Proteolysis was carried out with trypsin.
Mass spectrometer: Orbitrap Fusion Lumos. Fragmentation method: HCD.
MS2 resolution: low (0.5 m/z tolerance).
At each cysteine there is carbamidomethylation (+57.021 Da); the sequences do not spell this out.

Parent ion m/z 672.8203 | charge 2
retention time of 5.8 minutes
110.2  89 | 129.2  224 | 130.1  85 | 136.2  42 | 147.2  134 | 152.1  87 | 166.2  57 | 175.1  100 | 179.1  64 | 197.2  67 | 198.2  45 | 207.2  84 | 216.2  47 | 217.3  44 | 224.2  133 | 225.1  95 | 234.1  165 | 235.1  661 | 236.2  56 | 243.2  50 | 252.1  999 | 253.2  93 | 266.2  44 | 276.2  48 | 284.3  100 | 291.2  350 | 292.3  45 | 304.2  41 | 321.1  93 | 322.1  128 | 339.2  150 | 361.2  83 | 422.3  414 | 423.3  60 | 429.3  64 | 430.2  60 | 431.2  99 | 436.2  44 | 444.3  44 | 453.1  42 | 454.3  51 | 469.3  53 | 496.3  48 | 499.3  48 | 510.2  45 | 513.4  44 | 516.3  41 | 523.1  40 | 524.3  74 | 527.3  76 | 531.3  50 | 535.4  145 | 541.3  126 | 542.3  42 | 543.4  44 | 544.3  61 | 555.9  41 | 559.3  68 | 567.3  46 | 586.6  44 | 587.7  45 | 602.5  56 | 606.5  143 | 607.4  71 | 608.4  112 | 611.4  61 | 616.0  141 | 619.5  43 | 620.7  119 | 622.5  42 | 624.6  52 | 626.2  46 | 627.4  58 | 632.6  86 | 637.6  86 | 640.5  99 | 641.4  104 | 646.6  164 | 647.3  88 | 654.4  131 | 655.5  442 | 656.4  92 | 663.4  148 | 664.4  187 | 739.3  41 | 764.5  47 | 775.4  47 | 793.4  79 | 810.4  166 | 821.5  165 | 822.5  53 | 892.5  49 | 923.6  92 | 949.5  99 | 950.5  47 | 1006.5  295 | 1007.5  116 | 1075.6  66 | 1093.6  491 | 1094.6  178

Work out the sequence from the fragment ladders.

From precursor m/z 672.8203 and charge 2+, the neutral mass comes to 1343.626 Da.

y ions, from the C-terminus, starting at water plus a proton (19.018):
y1 147.2: +128.2 = K/Q
y3 291.2: +144.0 = a gap that could be G + S
y4 422.3: +131.1 = M
y5 535.4: +113.1 = L/I
y6 606.5: +71.1 = A
y7 663.4: +56.9 = G
y8 764.5: +101.1 = T
y9 821.5: +57.0 = G
y10 892.5: +71.0 = A
y11 949.5: +57.0 = G
y12 1006.5: +57.0 = G
y13 1093.6: +87.1 = S
Difference between MH+ and the last y ion: 251.0 = a gap that could be H + N

b ladder, starting at 1.007 for a proton, read from the N-terminus:
b2 252.1: +251.1 = a gap that could be H + N
b3 339.2: +87.1 = S
b? 524.3: +185.1 = a gap that could be A + N, or G + K/Q
b? 739.3: +215.0 = a gap that could be K/Q + S, or N + T
b? 810.4: +71.1 = A
b? 923.6: +113.2 = L/I

From these steps alone: [251.1]SGGAGTGALM[144.0](K/Q). Any L could be I.

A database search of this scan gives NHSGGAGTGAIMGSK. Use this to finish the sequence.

251.1 = NH (calculated 251.102)
144.0 = GS (calculated 144.053)
Total: 1343.625 Da calculated, 1343.626 Da from the precursor.

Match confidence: confident, 99%
Assigned peaks:
- b2, 252.1
- b2-NH3, 235.1
- y13, 1093.6
- y4, 422.3
- y3, 291.2
- y12, 1006.5
- y1-H2O, 129.2
- y13+i, 1094.6
- b10, 810.4
- b2-H2O or y2, 234.1
- y9, 821.5
- b3, 339.2
- y7, 663.4
- y5, 535.4
- y6, 606.5
- y14^2, 616.0
- y1, 147.2
- a2, 224.2
- a8, 654.4
- b3-NH3, 322.1
- y12+i, 1007.5
- y11, 949.5
- b3-H2O, 321.1
- b11, 923.6
- immonium H, 110.2
- b10-NH3, 793.4
- b6, 524.3
- y6+i, 607.4
- y13-H2O, 1075.6
- y4+i, 423.3
- y9+i, 822.5
- y10, 892.5
- a6, 496.3
- y2-H2O, 216.2
- y8, 764.5
- y11+i, 950.5
- b5-NH3, 436.2
- b9, 739.3